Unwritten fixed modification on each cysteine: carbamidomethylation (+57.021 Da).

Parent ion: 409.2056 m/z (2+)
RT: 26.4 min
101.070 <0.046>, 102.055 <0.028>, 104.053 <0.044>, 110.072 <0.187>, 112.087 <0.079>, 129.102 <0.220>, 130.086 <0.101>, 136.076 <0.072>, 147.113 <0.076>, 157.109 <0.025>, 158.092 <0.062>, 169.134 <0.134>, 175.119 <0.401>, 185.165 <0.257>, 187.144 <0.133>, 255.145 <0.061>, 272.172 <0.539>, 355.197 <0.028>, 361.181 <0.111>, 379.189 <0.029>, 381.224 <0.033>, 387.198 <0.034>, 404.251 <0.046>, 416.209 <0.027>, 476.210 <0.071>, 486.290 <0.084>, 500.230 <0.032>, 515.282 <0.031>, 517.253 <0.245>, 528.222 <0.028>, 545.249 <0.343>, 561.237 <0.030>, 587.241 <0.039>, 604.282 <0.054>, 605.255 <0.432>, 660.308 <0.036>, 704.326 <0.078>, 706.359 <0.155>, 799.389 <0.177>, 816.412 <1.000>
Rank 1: LVEDADR, confident, 99%
Chemical formula: C33H56N10O14
Calculated monoisotopic mass: 816.3977 Da
Error: -1.3 ppm
Cleavages seen: 5 of 6
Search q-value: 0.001
Organism: Drosophila melanogaster
Fragment ions: 605.255: y(5), 175.119: y(1), 185.165: a(2), 361.181: y(3), 112.087: imm(R-NH3), 704.326: y(6), 476.210: y(4), 158.092: y(1)-NH3, 587.241: y(5)-H2O, 102.055: imm(E), 157.109: y(1)-H2O

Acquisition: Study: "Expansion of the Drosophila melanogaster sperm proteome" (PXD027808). The origin of the sample is Drosophila melanogaster. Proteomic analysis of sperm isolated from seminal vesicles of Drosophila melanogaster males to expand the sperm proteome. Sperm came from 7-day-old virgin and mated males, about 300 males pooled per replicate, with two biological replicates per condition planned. Sample details: strain: w1118; material: sperm from seminal vesicles; time: 7 days old; medium: cornmeal medium. Peptides were generated by digestion with trypsin. Instrument: Q Exactive.